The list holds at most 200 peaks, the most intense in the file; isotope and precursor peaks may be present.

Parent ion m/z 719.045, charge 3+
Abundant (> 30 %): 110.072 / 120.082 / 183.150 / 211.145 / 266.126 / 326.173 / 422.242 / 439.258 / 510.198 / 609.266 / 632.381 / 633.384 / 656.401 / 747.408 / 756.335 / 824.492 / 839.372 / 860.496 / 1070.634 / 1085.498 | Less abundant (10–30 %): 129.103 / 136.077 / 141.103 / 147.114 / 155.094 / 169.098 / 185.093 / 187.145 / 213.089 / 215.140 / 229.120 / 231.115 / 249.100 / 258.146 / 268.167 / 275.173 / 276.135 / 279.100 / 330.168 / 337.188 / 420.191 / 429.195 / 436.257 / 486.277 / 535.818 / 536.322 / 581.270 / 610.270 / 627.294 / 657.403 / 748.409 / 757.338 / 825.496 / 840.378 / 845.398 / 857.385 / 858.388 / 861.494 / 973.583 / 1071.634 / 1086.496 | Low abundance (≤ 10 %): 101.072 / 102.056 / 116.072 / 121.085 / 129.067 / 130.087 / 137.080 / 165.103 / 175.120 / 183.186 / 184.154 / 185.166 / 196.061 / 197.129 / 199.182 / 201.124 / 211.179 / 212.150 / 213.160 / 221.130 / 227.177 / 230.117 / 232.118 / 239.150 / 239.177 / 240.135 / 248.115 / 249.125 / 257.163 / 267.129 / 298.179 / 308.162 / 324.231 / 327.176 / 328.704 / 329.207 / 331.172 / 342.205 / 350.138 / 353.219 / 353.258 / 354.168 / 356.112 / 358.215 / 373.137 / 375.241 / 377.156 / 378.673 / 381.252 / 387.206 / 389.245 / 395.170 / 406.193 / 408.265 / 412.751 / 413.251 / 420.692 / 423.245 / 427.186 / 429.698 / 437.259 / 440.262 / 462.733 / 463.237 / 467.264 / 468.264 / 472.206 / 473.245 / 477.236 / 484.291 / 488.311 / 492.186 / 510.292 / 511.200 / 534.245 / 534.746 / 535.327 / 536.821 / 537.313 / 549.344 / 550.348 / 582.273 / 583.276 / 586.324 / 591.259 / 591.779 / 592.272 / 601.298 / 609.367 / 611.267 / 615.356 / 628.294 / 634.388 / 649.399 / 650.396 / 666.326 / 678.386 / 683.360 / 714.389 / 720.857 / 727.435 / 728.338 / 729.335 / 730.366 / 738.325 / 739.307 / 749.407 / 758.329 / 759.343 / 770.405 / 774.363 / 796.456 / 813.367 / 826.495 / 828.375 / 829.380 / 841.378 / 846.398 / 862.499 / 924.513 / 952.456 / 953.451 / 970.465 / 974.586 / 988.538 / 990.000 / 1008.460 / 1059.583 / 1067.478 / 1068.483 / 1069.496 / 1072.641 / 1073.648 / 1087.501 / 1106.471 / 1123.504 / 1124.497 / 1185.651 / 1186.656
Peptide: HQEDVFTLDPLIDPIFQK
P(correct): 99%
Could also be: n/a
PTMs: none; Calculated mass: 2154.0997 Da; Explained intensity: 74%; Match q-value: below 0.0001; Protein match: Dolichyl-phosphate-mannose--protein mannosyltransferase 1 (PMT1, O74189); Protein's organism: Candida albicans; Measured neutral mass: 2154.113 Da
Labelled peaks:
y1 147.114
y2 275.173
y3 422.242
y4 535.327
y4++ 268.167
y5 632.381
y6 747.408
y7 860.496
y8 973.583
y9 1070.634
y9++ 535.818
y10 1185.651
b2 266.126
b3 395.170
b4 510.198
b5 609.266
b6 756.335
b6++ 378.673
b7 857.385
b7++ 429.195
b8 970.465
b9 1085.498
b10++ 591.779
y1-H2O 129.103
y1-NH3 130.087
y2-H2O 257.163
y2-NH3 258.146
y5-NH3 615.356
b2-H2O 248.115
b2-NH3 249.100
b3-H2O 377.156
b4-H2O 492.186
b5-H2O 591.259
b6-H2O 738.325
b6-NH3 739.307
b7-H2O 839.372
b7-H2O++ 420.191
b8-H2O 952.456
b9-H2O 1067.478
b9-H2O++ 534.245
a5 581.270
a6 728.338
internal PL-CO 183.150
internal DP-CO 185.093
internal TL-CO 187.145
internal TL-H2O 197.129
internal LI-CO 199.182
internal LD-CO 201.124
internal PL 211.145
internal DP 213.089
internal TL 215.140
internal FT-CO 221.130
internal LI 227.177
internal LD 229.120
internal FT-H2O 231.115
internal FT 249.125
internal FQ 276.135
internal PLI 324.231
internal LDP 326.173
internal TLD 330.168
internal LID 342.205
internal PIF 358.215
internal QED 373.137
internal LDPL 439.258
internal QEDV 472.206
internal DPIF 473.245
internal FTLD 477.236
internal PIFQ 486.277
internal PLIDPI 649.399
Imm-Q 101.072
Imm-E 102.056
Imm-H 110.072
Imm-F 120.082
Imm-F iso1 121.085
internal PL-CO iso1 184.154
internal PL iso1 212.150
internal FT-H2O iso1 232.118
b2 iso1 267.129
internal LDP iso1 327.176
internal TLD iso1 331.172
b7-H2O++ iso1 420.692
y3 iso1 423.245
b7++ iso1 429.698
internal LDPL iso1 440.262
b4 iso1 511.200
b9-H2O++ iso1 534.746
y9++ iso1 536.322
y9++ iso2 536.821
a5 iso1 582.273
a5 iso2 583.276
b5 iso1 610.270
y5 iso1 633.384
y5 iso2 634.388
internal PLIDPI iso1 650.396
y6 iso1 748.409
y6 iso2 749.407
b6 iso1 757.338
b7-H2O iso1 840.378
b7-H2O iso2 841.378
b7 iso1 858.388
y7 iso1 861.494
y7 iso2 862.499
b8-H2O iso1 953.451
y8 iso1 974.586
b9-H2O iso1 1068.483
y9 iso1 1071.634
y9 iso2 1072.641
y9 iso3 1073.648
b9 iso1 1086.496
b9 iso2 1087.501
y10 iso1 1186.656

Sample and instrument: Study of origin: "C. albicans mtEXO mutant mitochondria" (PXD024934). Species of origin: Candida albicans. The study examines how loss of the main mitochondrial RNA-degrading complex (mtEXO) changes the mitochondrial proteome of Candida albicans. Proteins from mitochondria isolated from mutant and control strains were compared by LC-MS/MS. Experimental condition: material: isolated mitochondria; extract: FASP trypsin digest. The digestion used trypsin. Note that the data were acquired on LTQ Orbitrap Elite with HCD fragmentation.